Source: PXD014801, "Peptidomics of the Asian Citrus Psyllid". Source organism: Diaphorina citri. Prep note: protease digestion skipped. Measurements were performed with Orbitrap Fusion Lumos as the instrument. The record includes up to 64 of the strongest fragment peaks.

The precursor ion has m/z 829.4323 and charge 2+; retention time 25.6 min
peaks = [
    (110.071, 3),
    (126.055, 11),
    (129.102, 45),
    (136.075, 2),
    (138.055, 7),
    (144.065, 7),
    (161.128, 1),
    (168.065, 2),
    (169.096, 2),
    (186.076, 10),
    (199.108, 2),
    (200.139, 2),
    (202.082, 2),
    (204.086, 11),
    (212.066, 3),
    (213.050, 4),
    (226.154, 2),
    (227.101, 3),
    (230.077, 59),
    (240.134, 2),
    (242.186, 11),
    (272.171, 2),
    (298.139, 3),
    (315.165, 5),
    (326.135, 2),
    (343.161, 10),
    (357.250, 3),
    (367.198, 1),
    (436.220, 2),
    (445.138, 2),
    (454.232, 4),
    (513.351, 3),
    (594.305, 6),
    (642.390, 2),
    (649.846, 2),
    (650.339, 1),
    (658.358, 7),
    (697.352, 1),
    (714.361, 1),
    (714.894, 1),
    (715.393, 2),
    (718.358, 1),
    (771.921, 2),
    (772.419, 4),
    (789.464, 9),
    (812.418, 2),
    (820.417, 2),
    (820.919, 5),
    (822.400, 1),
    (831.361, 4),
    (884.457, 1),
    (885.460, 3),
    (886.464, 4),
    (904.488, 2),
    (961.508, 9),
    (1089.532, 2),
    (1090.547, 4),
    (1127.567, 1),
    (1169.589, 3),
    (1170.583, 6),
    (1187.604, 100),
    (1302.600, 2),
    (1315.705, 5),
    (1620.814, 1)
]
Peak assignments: y3 +PIK at 357.250; y4 +R at 513.351; y5 +E at 642.390; y6 +F at 789.464; y7 +D at 904.488; y8 +G at 961.508; y9 +E at 1090.547; y10 +P at 1187.604; y10++ at 594.305; y11 +K at 1315.705; y11++ at 658.358; y12++ +L at 714.894; y13++ +N at 771.921; b2 +DN at 230.077; b3 +L at 343.161; b6 +KPE at 697.352; y1-H2O at 129.102; y2-H2O at 242.186; y10-H2O at 1169.589; y10-NH3 at 1170.583; y11-NH3++ at 649.846; b2-H2O at 212.066; b2-NH3 at 213.050; b3-NH3 at 326.135; b4-NH3 at 454.232; a2 at 202.082; a3 at 315.165; precursor-H2O++ at 820.417; precursor-NH3++ at 820.919; internal PE-CO at 199.108; internal KP at 226.154; internal PE at 227.101; y12++ isotope at 715.393; y13++ isotope at 772.419
Rank 1: DNLKPEGDFERPIK - 99%
Molecular formula: C73H116N20O24 | Theoretical neutral mass: 1656.8471 Da | Measured neutral mass: 1656.850 Da | Stretches of unproven order: P12-K14